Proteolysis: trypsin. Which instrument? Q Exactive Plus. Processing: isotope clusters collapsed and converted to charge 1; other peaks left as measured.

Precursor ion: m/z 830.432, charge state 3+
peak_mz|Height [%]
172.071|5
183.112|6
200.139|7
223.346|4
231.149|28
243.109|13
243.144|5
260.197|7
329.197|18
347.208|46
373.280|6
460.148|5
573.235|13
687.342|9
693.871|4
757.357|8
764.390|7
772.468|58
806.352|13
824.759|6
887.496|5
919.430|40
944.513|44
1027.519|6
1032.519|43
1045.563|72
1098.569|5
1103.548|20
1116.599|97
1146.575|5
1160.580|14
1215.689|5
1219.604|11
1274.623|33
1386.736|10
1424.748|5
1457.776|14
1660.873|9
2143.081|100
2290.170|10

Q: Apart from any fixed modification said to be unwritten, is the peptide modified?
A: Yes, it bears carbamidomethylation on C6.

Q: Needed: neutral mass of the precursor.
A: M = (m/z − 1.00728) × 3 = 2488.274 Da.

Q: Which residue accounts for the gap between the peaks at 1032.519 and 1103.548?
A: The spacing comes out at 71.029. That corresponds to alanine (A), residue mass 71.037.

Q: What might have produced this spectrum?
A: KAFPSC[Carbamidomethyl]DLIAGNVATGDGARDLIK [99%]

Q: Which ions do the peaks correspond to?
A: y21 (2143.081) | y11 (1116.599) | y10 (1045.563) | y7 (772.468) | b3 (347.208) | y9 (944.513) | b9 (1032.519) | b8 (919.430) | b12 (1274.623) | b10 (1103.548) | b3-H2O (329.197) | y15 (1457.776) | b11 (1160.580) | int. PSC[Carbamidomethyl]DL (573.235) | int. AGN (243.109) | b7 (806.352) | y14 (1386.736) | y22 (2290.170) | b13++ (687.342) | y2 (260.197) | b15-H2O++ (764.390) | b2 (200.139) | y3 (373.280) | prec-NH3+++ (824.759) | b2-NH3 (183.112) | int. GN (172.071) | y8 (887.496) | int. PSC[Carbamidomethyl]D (460.148) | y14++ (693.871)

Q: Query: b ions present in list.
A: b2, b3, b7, b8, b9, b10, b11, b12 and b13.

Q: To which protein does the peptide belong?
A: Inosine-5'-monophosphate dehydrogenase (guaB, A0A060HU17), residues 262 to 285.